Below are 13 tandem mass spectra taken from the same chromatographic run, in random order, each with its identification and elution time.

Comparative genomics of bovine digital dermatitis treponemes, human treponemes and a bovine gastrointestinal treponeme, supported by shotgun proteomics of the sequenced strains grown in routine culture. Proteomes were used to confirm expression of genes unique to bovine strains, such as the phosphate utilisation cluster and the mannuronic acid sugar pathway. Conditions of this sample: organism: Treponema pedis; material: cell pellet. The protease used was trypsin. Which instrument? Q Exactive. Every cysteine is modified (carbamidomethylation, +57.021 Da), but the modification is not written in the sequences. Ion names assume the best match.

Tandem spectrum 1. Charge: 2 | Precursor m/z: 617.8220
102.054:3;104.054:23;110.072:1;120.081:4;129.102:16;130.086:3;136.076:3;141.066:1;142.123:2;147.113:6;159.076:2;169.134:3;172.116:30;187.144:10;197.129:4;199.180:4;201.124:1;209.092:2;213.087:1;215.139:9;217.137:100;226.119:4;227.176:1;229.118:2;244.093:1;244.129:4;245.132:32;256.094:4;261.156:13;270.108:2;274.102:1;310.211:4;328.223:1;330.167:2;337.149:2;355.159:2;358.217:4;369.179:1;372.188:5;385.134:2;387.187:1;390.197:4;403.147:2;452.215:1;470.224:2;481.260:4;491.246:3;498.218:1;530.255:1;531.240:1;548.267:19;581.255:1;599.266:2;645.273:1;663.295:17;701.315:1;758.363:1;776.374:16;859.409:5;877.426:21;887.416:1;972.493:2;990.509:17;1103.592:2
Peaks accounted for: y1 = 147.113; y2 = 261.156; y3 = 390.197; y4 = 491.246; y5 = 548.267; y6 = 663.295; y7 = 776.374; y8 = 877.426; y9 = 990.509; y10 = 1103.592; b2 = 245.132; b3 = 358.217; y1-H2O = 129.102; y1-NH3 = 130.086; y2-NH3 = 244.129; y3-H2O = 372.188; y5-H2O = 530.255; y5-NH3 = 531.240; y7-H2O = 758.363; y8-H2O = 859.409; y9-H2O = 972.493; a2 = 217.137; int. GT-H2O = 141.066; int. GT = 159.076; int. LT-CO = 187.144; int. LT-H2O = 197.129; int. LL-CO = 199.180; int. LD-CO = 201.124; int. LT = 215.139; int. LL = 227.176; int. LD = 229.118; int. EN = 244.093; int. DGT-H2O = 256.094; int. DGT = 274.102; int. LLT-H2O = 310.211; int. LLT = 328.223; int. TLD = 330.167; int. TLDG = 387.187; int. DGTE = 403.147; imm(E) = 102.054; imm(M) = 104.054
Peptide candidates:
#1 MLLTLDGTENK, near certain, 99%
Recorded at 44.3 min

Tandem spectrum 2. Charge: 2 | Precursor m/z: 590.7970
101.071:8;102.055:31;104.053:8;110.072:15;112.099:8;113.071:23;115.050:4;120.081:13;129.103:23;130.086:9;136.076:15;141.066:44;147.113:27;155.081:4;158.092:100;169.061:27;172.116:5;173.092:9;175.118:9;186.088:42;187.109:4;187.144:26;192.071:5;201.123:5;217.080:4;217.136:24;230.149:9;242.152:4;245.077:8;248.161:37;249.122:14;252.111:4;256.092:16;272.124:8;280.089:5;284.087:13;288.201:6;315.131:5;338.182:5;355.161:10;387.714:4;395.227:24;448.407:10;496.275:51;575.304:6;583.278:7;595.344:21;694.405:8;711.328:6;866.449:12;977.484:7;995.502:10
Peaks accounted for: y1 = 147.113; y2 = 248.161; y3 = 395.227; y4 = 496.275; y5 = 595.344; y6 = 694.405; y8 = 866.449; y9 = 995.502; b2 = 186.088; b3 = 315.131; y1-H2O = 129.103; y1-NH3 = 130.086; y2-H2O = 230.149; y9-H2O = 977.484; b2-NH3 = 169.061; a2 = 158.092; int. VT = 201.123; int. TF = 249.122; int. GDV = 272.124; imm(E) = 102.055; imm(F) = 120.081
Peptide candidates:
#1 NAEGDVVTFTK, near certain, 99%
Recorded at 34.1 min

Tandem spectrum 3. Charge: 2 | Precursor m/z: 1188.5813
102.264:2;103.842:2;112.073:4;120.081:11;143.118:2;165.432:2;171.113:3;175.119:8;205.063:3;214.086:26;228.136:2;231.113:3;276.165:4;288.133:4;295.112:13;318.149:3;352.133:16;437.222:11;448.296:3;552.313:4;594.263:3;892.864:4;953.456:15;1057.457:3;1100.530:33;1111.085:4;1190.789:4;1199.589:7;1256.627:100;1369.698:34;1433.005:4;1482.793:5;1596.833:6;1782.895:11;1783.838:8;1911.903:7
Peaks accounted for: y1 = 175.119; y2 = 276.165; y4 = 552.313; y8 = 953.456; y9 = 1100.530; y10 = 1199.589; y11 = 1256.627; y12 = 1369.698; y13 = 1482.793; y14 = 1596.833; y16 = 1782.895; b2 = 295.112; b3 = 352.133; b5 = 594.263; b2-CH4SO = 231.113; b3-CH4SO = 288.133; int. GI-CO = 143.118; int. GI = 171.113; int. M[+15.9949]G = 205.063; int. NL = 228.136; int. M[+15.9949]GI = 318.149; imm(F) = 120.081
Peptide candidates:
#1 FM[+15.9949]GIEGENLIGVFSANEYLTR, near certain, 99%
Recorded at 70.9 min

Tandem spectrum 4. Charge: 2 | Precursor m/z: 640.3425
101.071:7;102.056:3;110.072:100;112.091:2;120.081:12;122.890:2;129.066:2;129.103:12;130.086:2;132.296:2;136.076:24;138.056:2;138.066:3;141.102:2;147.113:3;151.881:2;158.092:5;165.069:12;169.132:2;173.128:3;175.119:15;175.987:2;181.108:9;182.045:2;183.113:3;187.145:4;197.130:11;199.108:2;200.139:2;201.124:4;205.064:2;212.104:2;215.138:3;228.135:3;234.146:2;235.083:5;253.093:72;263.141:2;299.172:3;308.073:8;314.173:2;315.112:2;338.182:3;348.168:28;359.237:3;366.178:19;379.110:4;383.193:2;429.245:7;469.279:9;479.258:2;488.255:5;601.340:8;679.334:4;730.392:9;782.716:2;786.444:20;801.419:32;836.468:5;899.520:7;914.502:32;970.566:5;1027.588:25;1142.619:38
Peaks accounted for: y1 = 175.119; y5 = 488.255; y6 = 601.340; y7 = 730.392; y8 = 801.419; y9 = 914.502; y10 = 1027.588; y11 = 1142.619; b2 = 253.093; b3 = 366.178; b4 = 479.258; b6 = 679.334; y1-NH3 = 158.092; b2-H2O = 235.083; b3-H2O = 348.168; a3 = 338.182; int. AG-CO = 101.071; int. AG = 129.066; int. LN-CO = 200.139; int. LN = 228.135; int. LNA = 299.172; int. LAE = 314.173; imm(E) = 102.056; imm(H) = 110.072
Peptide candidates:
#1 HDILAELNAAGR, near certain, 99%
Recorded at 42.6 min

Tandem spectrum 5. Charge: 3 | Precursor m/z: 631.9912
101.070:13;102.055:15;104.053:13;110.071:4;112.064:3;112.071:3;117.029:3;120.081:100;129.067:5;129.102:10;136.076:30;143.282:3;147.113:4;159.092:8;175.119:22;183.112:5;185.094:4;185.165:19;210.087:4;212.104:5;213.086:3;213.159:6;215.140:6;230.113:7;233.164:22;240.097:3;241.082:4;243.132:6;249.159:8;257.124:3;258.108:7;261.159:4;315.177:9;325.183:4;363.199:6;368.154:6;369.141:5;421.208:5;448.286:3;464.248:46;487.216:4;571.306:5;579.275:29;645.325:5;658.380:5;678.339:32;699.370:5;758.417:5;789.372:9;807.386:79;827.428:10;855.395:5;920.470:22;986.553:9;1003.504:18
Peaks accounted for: y1 = 175.119; y3 = 363.199; y4 = 464.248; y5 = 579.275; y6 = 678.339; y7 = 807.386; y8 = 920.470; b2 = 213.159; b5 = 571.306; b6 = 699.370; b7 = 827.428; y7-H2O = 789.372; a2 = 185.165; int. TQ-H2O = 212.104; int. LT = 215.140; int. TQ = 230.113; int. FI-CO = 233.164; int. QE-H2O = 240.097; int. IE = 243.132; int. QQ = 257.124; int. QE = 258.108; int. FI = 261.159; int. TQEQ = 487.216; imm(Q) = 101.070; imm(E) = 102.055; imm(F) = 120.081
Peptide candidates:
#1 VLTQEQQFIEVDTTSR, near certain, 99%
Recorded at 46.3 min

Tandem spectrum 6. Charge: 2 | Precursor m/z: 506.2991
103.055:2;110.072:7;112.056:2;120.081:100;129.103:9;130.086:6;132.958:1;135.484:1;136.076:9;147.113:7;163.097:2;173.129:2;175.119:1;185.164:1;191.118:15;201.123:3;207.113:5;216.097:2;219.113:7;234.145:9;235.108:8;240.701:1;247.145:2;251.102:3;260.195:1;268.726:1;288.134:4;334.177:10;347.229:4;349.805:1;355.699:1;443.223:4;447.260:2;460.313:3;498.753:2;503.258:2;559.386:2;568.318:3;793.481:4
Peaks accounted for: y1 = 147.113; y2 = 234.145; y3 = 347.229; y4 = 460.313; y5 = 559.386; y7 = 793.481; b2 = 219.113; y1-H2O = 129.103; y1-NH3 = 130.086; b3-H2O = 288.134; a2 = 191.118; int. LS-CO = 173.129; int. LS = 201.123; int. SF-CO = 207.113; int. SF = 235.108; int. FV = 247.145; int. SFV = 334.177; int. SFVL = 447.260; imm(F) = 120.081
Peptide candidates:
#1 FASFVLLSK, near certain, 98%
Recorded at 53.0 min

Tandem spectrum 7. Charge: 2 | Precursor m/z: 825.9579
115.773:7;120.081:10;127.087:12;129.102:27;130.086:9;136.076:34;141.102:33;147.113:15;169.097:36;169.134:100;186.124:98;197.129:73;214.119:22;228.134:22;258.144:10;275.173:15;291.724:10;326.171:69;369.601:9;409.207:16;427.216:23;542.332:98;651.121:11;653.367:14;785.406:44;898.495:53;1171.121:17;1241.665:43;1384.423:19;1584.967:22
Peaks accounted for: y1 = 147.113; y2 = 275.173; y5 = 542.332; y7 = 785.406; y8 = 898.495; y11 = 1241.665; b2 = 214.119; y1-H2O = 129.102; y1-NH3 = 130.086; y2-NH3 = 258.144; y6-H2O = 653.367; a2 = 186.124; int. PA-CO = 141.102; int. PA = 169.097; int. VP-CO = 169.134; int. VP = 197.129; int. IN = 228.134; int. PVE = 326.171; int. PVET = 427.216
Peptide candidates:
#1 NVPVETLINEPAVQK, near certain, 99%
Recorded at 46.9 min

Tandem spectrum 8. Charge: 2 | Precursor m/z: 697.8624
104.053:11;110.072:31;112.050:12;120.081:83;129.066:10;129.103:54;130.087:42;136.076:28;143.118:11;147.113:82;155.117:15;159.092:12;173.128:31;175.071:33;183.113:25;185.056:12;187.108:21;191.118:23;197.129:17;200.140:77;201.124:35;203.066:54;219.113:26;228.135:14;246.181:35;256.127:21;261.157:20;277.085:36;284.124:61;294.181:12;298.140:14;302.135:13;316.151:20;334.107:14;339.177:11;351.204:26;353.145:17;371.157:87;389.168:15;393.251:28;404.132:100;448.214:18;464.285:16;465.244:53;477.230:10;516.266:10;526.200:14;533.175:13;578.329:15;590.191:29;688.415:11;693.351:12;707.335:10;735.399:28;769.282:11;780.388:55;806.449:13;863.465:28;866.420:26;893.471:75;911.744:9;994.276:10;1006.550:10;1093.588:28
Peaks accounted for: y1 = 147.113; y2 = 294.181; y3 = 351.204; y4 = 465.244; y5 = 578.329; y6 = 693.351; y7 = 780.388; y8 = 893.471; y9 = 1006.550; y10 = 1093.588; b2 = 203.066; b3 = 302.135; b4 = 389.168; y1-H2O = 129.103; y1-NH3 = 130.087; y4-NH3 = 448.214; b2-H2O = 185.056; b3-H2O = 284.124; b4-H2O = 371.157; a2 = 175.071; int. SI-CO = 173.128; int. SI-H2O = 183.113; int. SV = 187.108; int. IN-CO = 200.140; int. SI = 201.124; int. IN = 228.135; int. LSD-H2O = 298.140; int. LSD = 316.151; imm(F) = 120.081
Peptide candidates:
#1 DSVSILSDINGFK, near certain, 99%
Recorded at 61.3 min

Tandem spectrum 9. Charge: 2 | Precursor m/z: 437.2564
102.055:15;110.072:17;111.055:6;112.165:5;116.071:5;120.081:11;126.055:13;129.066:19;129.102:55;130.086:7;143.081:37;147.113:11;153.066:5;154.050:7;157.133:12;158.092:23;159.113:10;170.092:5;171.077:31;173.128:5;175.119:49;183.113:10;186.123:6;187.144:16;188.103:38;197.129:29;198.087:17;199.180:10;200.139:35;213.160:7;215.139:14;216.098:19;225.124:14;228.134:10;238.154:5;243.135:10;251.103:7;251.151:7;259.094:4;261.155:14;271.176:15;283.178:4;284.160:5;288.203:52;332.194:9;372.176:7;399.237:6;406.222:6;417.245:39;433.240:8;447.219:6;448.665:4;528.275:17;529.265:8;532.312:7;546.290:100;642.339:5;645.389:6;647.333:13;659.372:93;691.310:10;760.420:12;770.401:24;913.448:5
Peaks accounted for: y1 = 147.113; y4 = 447.219; y5 = 546.290; y6 = 659.372; y7 = 760.420; b2 = 215.139; y1-H2O = 129.102; y1-NH3 = 130.086; y2-H2O = 186.123; y5-H2O = 528.275; y5-NH3 = 529.265; y6-NH3 = 642.339; b2-H2O = 197.129; a2 = 187.144; imm(E) = 102.055
Peptide candidates:
#1 LTIVENGK, near certain, 98%
Probably co-isolated: NLIVTAGGK/2 at m/z 436.76, with b2 = 228.134; y3 = 261.155; y4 = 332.194; y5 = 433.240; y6 = 532.312; y7 = 645.389
Recorded at 28.6 min

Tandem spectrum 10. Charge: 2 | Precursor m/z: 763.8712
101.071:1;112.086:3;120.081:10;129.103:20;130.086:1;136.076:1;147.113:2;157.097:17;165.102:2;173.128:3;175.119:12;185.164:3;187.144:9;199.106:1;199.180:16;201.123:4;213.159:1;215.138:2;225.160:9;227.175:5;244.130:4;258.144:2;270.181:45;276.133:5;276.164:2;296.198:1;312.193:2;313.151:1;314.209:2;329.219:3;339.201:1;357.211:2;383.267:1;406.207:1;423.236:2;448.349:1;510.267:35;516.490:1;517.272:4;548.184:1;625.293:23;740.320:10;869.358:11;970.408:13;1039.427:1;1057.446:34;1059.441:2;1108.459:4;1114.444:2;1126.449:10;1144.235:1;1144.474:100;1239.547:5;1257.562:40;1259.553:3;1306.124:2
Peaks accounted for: y1 = 175.119; y2 = 276.164; y3 = 423.236; y4 = 510.267; y5 = 625.293; y6 = 740.320; y7 = 869.358; y8 = 970.408; y9 = 1057.446; y10 = 1144.474; y11 = 1257.562; b2 = 157.097; b3 = 270.181; b4 = 383.267; y3-NH3 = 406.207; y9-H2O = 1039.427; y10-H2O = 1126.449; y11-H2O = 1239.547; a2 = 129.103; int. IS-CO = 173.128; int. VI-CO = 185.164; int. II-CO = 199.180; int. IS = 201.123; int. VI = 213.159; int. II = 227.175; int. IIS-H2O = 296.198; int. IIS = 314.209; imm(R-NH3) = 112.086; imm(F) = 120.081
Peptide candidates:
#1 GVIISSTEDDSFTR, near certain, 99%
Recorded at 41.6 min

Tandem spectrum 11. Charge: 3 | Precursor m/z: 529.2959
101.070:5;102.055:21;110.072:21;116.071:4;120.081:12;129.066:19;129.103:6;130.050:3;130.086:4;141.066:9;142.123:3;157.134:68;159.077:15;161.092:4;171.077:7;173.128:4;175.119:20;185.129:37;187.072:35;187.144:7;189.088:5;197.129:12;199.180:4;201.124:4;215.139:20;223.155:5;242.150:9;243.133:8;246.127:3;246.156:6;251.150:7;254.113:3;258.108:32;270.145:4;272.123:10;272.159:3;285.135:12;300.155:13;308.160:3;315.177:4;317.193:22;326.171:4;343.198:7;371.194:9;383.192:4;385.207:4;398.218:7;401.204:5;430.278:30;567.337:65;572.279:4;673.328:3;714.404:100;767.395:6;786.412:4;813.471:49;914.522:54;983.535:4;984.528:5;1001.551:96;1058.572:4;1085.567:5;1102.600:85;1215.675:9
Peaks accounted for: y1 = 175.119; y2 = 246.156; y3 = 317.193; y4 = 430.278; y5 = 567.337; y6 = 714.404; y7 = 813.471; y8 = 914.522; y9 = 1001.551; y10 = 1102.600; y11 = 1215.675; b2 = 185.129; b3 = 242.150; b4 = 371.194; y9-H2O = 983.535; y9-NH3 = 984.528; y10-NH3 = 1085.567; a2 = 157.134; a4 = 343.198; int. AG-CO = 101.070; int. AG = 129.066; int. GE-CO = 159.077; int. TS-CO = 161.092; int. TS-H2O = 171.077; int. TV-CO = 173.128; int. GE = 187.072; int. LT-CO = 187.144; int. TS = 189.088; int. LT-H2O = 197.129; int. TV = 201.124; int. LT = 215.139; int. HI-CO = 223.155; int. EL = 243.133; int. HI = 251.150; int. AGE = 258.108; int. FH = 285.135; int. GEL = 300.155; int. FHI = 398.218; int. GELT = 401.204; imm(E) = 102.055; imm(H) = 110.072; imm(F) = 120.081
Peptide candidates:
#1 IAGELTSTVFHIAAR, near certain, 99%
Recorded at 51.0 min

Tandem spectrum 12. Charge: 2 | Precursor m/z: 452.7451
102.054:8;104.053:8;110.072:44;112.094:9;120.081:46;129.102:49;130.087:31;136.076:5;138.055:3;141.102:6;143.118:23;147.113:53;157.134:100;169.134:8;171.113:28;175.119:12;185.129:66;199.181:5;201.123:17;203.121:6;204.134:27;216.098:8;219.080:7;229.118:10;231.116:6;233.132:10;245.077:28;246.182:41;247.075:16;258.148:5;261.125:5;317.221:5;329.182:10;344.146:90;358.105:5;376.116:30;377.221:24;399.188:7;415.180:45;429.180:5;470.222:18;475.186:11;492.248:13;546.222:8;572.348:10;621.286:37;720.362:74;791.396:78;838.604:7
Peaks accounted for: y1 = 147.113; y2 = 246.182; y3 = 377.221; y4 = 492.248; y5 = 621.286; y6 = 720.362; y7 = 791.396; b2 = 185.129; y1-H2O = 129.102; y1-NH3 = 130.087; a2 = 157.134; int. AV-CO = 143.118; int. AV = 171.113; int. VE-CO = 201.123; int. MV-CO = 203.121; int. DM-CO = 219.080; int. VE = 229.118; int. MV = 231.116; int. ED = 245.077; int. DM = 247.075; int. VED = 344.146; int. EDM-H2O = 358.105; int. EDM = 376.116; int. AVED = 415.180; int. VEDM = 475.186; imm(E) = 102.054; imm(M) = 104.053
Peptide candidates:
#1 IAVEDMVK, near certain, 99%
Recorded at 36.3 min

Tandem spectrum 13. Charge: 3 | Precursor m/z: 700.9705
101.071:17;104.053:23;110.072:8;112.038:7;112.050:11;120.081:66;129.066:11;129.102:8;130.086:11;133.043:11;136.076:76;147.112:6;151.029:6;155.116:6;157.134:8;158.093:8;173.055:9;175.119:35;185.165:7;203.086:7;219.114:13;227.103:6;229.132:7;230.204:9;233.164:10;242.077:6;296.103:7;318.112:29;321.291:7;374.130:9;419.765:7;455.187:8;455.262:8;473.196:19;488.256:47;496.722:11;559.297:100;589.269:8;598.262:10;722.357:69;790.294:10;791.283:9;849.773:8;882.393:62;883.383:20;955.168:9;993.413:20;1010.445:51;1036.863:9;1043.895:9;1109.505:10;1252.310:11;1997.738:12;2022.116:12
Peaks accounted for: y1 = 175.119; y5 = 488.256; y6 = 559.297; y7 = 722.357; y8 = 882.393; y9 = 1010.445; y10 = 1109.505; b2 = 173.055; b4 = 374.130; b5 = 473.196; b8 = 790.294; y1-NH3 = 158.093; y2-NH3 = 229.132; y9-NH3 = 993.413; b3-H2O = 242.077; b5-H2O = 455.187; int. AG = 129.066; int. MA = 203.086; int. MAD = 318.112; imm(Q) = 101.071; imm(M) = 104.053; imm(C(cam)) = 133.043; imm(Y) = 136.076
Peptide candidates:
#1 DGSNVMADMAVQCYAGNAAR, near certain, 99%
Recorded at 52.4 min